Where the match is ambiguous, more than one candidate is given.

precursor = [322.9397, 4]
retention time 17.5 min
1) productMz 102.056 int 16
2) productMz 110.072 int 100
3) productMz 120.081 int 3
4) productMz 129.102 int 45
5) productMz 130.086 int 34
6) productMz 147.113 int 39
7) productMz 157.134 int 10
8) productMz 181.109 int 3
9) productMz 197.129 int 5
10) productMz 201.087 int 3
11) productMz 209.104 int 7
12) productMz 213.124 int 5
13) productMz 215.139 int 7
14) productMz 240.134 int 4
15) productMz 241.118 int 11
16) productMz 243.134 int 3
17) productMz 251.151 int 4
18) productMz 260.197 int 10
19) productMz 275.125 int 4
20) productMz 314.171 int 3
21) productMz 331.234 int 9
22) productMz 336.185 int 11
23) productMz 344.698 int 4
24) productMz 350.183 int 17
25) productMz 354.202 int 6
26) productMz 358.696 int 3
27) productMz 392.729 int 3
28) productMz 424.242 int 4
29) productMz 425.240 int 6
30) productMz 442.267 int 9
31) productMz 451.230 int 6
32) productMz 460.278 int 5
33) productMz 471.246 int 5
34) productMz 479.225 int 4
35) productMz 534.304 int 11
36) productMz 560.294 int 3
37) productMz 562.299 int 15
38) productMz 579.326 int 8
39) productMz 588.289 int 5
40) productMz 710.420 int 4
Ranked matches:
- KEIAHHLEAIK	99%
Modifications: none; Precursor mass error: -0.2 ppm; Matched intensity: 87%; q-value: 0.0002; Residues the ladder does not order: K1-A4
Fragment matches: 102.056 = imm(E) | 110.072 = imm(H) | 129.102 = y1-H2O | 130.086 = y1-NH3 | 147.113 = y1 | 181.109 = int AH-CO | 201.087 = int EA | 209.104 = int AH | 213.124 = b4-NH3++ | 215.139 = int EI-CO | 240.134 = b2-H2O | 241.118 = b2-NH3 | 243.134 = int EI | 251.151 = int HL | 260.197 = y2 | 275.125 = int HH | 314.171 = int EIA | 331.234 = y3 | 350.183 = b6-NH3++ | 354.202 = b3-NH3 | 358.696 = b6++ | 424.242 = y7++ | 425.240 = b4-NH3 | 442.267 = b4 | 451.230 = int EIAH | 460.278 = y4 | 471.246 = b8-NH3++ | 562.299 = b5-NH3 | 579.326 = b5 | 710.420 = y6

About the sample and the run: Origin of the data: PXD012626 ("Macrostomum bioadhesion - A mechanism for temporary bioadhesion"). This one is from Macrostomum lignano. Conditions of this sample: strain: DV1; material: tail tissue; extract: deglycosylated. Proteolytic enzyme: Lys-N. Instrument and fragmentation method: Q Exactive, HCD.